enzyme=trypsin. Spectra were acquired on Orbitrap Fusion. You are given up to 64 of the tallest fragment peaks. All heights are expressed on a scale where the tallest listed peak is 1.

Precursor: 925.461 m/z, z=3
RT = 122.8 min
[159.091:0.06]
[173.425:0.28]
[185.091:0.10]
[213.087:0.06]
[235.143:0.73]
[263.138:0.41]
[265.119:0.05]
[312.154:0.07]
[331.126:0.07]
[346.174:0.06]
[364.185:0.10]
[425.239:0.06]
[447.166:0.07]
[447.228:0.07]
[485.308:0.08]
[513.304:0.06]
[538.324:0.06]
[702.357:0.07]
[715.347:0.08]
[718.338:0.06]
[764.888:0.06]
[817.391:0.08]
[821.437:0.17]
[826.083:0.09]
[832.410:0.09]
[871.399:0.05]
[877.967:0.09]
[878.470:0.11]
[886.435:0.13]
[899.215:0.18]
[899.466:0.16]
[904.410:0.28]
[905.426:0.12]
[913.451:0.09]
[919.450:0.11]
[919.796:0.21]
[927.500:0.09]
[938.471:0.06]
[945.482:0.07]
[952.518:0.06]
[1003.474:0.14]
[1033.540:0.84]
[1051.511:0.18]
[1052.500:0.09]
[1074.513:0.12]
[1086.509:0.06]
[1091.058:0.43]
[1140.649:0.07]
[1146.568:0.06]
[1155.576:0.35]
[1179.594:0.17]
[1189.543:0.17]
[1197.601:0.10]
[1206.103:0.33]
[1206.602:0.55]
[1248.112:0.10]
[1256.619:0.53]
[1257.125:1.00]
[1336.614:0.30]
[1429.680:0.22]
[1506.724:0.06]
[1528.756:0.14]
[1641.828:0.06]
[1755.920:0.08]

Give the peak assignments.
y10 1051.51, y11 1179.59, y13 1429.68, y13++ 715.35, y14 1528.76, y14++ 764.89, y15 1641.83, y16++ 877.97, y17++ 927.50, y19++ 1033.54, y20++ 1091.06, y21++ 1155.58, y22++ 1206.10, y23++ 1256.62, b2 263.14, b3 364.19, y21-H2O++ 1146.57, y23-NH3++ 1248.11, b3-H2O 346.17, a2 235.14, parent-H2O+++ 919.45, int(DP-CO) 185.09, int(DP) 213.09, int(YT) 265.12, int(PDV) 312.15, int(PDVL) 425.24, int(PDVLI) 538.32, y16++ iso1 878.47, y22++ iso1 1206.60, y23++ iso1 1257.13

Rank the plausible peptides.
VYTTEDPDVLIVSYKDDATAFNGLK
ID confidence: 0.99
Next best: none found

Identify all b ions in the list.
b2 and b3.

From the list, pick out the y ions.
y10, y11, y13, y14, y15, y16, y17, y19, y20, y21, y22 and y23.

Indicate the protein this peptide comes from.
Phosphoribosylaminoimidazole-succinocarboxamide synthase (purC, C0D115, [Clostridium] asparagiforme), residues 26 to 50; the same sequence is also encoded elsewhere (other genes: 1).

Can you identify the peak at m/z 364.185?
For m/z 364.185, the assignment is b3: the first 3 residues (VYT), charge 1+.